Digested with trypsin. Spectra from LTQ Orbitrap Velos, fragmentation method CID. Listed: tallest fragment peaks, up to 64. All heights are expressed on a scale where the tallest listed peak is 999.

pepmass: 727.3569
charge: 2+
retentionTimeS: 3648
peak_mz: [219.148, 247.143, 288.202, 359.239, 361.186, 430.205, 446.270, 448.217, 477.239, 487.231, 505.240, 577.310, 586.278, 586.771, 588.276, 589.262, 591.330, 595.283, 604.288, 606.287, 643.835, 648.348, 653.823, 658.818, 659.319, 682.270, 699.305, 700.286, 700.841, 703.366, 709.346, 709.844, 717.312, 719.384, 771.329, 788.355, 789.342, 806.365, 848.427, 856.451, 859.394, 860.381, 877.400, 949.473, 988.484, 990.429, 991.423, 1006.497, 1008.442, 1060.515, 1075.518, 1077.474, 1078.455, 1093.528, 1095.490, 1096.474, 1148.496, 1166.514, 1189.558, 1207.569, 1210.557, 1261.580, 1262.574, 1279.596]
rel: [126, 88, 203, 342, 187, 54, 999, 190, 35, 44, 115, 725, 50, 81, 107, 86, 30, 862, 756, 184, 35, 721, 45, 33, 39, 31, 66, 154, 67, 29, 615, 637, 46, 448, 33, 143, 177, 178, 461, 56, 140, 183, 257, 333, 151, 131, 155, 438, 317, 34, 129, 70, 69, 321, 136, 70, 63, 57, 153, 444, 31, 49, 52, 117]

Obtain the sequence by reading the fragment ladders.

For precursor m/z 727.3569 and charge 2+: neutral mass 1452.699 Da.

y ladder, read from the C-terminal end, beginning with water plus a proton (19.018):
y2 288.202: +269.184 = possibly L/I + R (order not shown)
y3 359.239: +71.037 = A
y4 446.270: +87.031 = S
y5 577.310: +131.040 = M
y6 648.348: +71.038 = A
y7 719.384: +71.036 = A
y8 848.427: +129.043 = E
y9 949.473: +101.046 = T
y10 1006.497: +57.024 = G
y11 1093.528: +87.031 = S
y12 1207.569: +114.041 = N
Last y -> MH+ (whole peptide): 246.14 = possibly F + V (order not shown)

b ions read from the N-terminal end; the starting point is a proton (1.007):
b2 247.143: +246.136 = possibly F + V (order not shown)
b3 361.186: +114.043 = N
b4 448.217: +87.031 = S
b5 505.240: +57.023 = G
b6 606.287: +101.047 = T
b8 806.365: +200.078 = possibly A + E, or C + P (order not shown)
b9 877.400: +71.035 = A
b10 1008.442: +131.042 = M
b12 1166.514: +158.072 = possibly A + S, or G + T (order not shown)
b13 1279.596: +113.082 = L/I
From the end of the b ladder to the whole peptide (MH+, less water): 156.10 = R

Reading, N- to C-terminus: <246.136>NSGTEAAMSALR (unresolved stretches are given as masses). Each L may be isoleucine.

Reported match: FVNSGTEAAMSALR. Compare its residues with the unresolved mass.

Gap 246.136 -> FV (246.137)
Whole peptide: calculated 1452.703 Da, measured 1452.699.

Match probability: 0.99
Annotated peaks: {"a2": 219.15, "b2": 247.14, "y2": 288.20, "y3": 359.24, "b3": 361.19, "b4-H2O": 430.21, "y4": 446.27, "b4": 448.22, "b5-H2O": 487.23, "b5": 505.24, "y5": 577.31, "b6-H2O": 588.28, "b6-NH3": 589.26, "y12-H2O^2+": 595.28, "y12^2+": 604.29, "b6": 606.29, "y6": 648.35, "y13^2+": 653.82, "b7-H2O": 717.31, "y7": 719.38, "b8-H2O": 788.36, "b8-NH3": 789.34, "b8": 806.37, "y8": 848.43, "b9-H2O": 859.39, "b9-NH3": 860.38, "b9": 877.40, "y9": 949.47, "y10-H2O": 988.48, "b10-H2O": 990.43, "b10-NH3": 991.42, "y10": 1006.50, "b10": 1008.44, "y11-H2O": 1075.52, "b11-NH3": 1078.46, "y11": 1093.53, "b12-H2O": 1148.50, "b12": 1166.51, "y12-H2O": 1189.56, "y12": 1207.57, "b13-H2O": 1261.58, "b13-NH3": 1262.57, "b13": 1279.60}